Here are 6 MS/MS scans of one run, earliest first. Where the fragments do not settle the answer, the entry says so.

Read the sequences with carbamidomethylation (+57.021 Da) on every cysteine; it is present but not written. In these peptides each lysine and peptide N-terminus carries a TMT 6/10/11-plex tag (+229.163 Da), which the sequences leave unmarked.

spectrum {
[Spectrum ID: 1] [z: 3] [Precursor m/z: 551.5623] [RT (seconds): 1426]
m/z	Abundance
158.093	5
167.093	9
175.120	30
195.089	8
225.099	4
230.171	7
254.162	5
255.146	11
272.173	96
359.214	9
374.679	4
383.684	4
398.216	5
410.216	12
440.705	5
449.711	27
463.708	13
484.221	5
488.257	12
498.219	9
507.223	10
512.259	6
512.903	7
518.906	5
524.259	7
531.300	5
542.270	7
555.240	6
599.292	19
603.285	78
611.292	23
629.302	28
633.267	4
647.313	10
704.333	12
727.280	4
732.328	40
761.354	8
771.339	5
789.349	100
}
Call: unknown

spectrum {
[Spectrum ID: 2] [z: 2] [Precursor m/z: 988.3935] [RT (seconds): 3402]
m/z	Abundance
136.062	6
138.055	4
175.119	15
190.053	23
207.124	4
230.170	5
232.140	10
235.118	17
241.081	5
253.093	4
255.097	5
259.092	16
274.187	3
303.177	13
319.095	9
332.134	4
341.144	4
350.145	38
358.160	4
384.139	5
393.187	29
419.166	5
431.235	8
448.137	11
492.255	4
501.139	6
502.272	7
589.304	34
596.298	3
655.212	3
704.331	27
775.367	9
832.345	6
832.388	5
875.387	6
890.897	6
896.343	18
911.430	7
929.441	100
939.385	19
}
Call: no reliable match

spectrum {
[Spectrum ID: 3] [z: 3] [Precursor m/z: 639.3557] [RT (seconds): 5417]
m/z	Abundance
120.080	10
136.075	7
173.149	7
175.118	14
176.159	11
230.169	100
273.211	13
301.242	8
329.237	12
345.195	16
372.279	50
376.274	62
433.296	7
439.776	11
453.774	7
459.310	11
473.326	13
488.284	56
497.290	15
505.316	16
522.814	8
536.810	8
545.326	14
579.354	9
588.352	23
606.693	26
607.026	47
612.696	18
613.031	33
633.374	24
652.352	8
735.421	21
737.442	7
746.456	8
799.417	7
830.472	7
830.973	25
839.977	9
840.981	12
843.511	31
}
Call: DGKFS(ph)PIQEK
Confidence: secure, 98%
Lower-ranked matches: nothing close
Calculated monoisotopic mass: 1915.0425 Da
Intensity explained: 53%
Organism: Homo sapiens
Matched peaks: 376.274 [y(1)]; 505.316 [y(2)]; 633.374 [y(3)]; 746.456 [y(4)]; 843.511 [y(5)]; 345.195 [b(1)]; 453.774 [b(4)²⁺]; 488.284 [y(2)-NH3]; 737.442 [y(9)-H3PO4²⁺]; 536.810 [b(6)-H3PO4²⁺]; 606.693 [p-H3PO4³⁺]; 120.080 [imm(F)]; 230.169 [intact tag]; 607.026 [p-H3PO4³⁺ 13C]

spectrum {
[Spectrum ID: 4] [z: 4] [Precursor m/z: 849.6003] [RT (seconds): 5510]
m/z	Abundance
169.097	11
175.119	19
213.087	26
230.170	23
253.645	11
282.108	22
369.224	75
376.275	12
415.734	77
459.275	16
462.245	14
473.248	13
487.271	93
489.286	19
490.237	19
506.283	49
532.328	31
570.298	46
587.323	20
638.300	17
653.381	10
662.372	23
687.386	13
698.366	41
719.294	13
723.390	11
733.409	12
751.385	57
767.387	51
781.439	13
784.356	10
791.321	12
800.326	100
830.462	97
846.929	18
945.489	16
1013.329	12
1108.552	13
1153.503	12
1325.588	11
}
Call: unassigned

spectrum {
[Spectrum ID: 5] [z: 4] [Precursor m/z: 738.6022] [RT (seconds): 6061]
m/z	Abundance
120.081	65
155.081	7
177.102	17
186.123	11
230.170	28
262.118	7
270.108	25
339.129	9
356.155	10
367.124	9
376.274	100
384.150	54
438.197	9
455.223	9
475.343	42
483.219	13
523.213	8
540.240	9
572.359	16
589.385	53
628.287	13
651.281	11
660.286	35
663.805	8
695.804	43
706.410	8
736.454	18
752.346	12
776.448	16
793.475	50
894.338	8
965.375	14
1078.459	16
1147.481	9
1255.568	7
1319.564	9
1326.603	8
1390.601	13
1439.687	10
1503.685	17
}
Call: no reliable match

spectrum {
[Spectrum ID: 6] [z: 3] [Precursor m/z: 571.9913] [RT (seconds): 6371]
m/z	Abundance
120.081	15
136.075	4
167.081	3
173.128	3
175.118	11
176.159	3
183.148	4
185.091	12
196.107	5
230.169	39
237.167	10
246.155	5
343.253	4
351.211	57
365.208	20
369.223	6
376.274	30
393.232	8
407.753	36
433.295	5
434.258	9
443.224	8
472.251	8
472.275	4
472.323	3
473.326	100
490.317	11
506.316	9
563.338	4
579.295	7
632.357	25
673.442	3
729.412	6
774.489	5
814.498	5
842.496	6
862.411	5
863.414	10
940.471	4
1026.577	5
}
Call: YLGS(ph)PITTVPK
Confidence: secure, 99%
Lower-ranked matches: nothing close
Calculated monoisotopic mass: 1712.9520 Da
Intensity explained: 49%
Organism: Homo sapiens
Matched peaks: 376.274 [y(1)]; 473.326 [y(2)]; 237.167 [y(2)²⁺]; 673.442 [y(4)]; 774.489 [y(5)]; 393.232 [b(1)]; 506.316 [b(2)]; 563.338 [b(3)]; 940.471 [b(6)]; 632.357 [b(4)-H3PO4]; 729.412 [b(5)-H3PO4]; 842.496 [b(6)-H3PO4]; 136.075 [imm(Y)]; 230.169 [intact tag]

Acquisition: The sample was prepared from Homo sapiens. The study compares the proteome and phosphoproteome of the K562 chronic myeloid leukemia cell line with an imatinib-resistant derivative (ImR), cultured with or without imatinib, to find mediators of tyrosine kinase inhibitor resistance. Further TMT plexes compare ImR cells with LIN28A shRNA knockdown against scrambled control, and K562 cells overexpressing LIN28A against empty vector. Each run is a high-pH fraction of one multiplexed TMT-11plex pool, so conditions are mixed within each run. Sample conditions: material: cells; medium: IMDM with GlutaMAX and 10% fetal bovine serum; extract: pSer/pThr phosphopeptides (Ti4+-IMAC). The digestion used trypsin. MS instrument: Q Exactive Plus | fragmentation: HCD.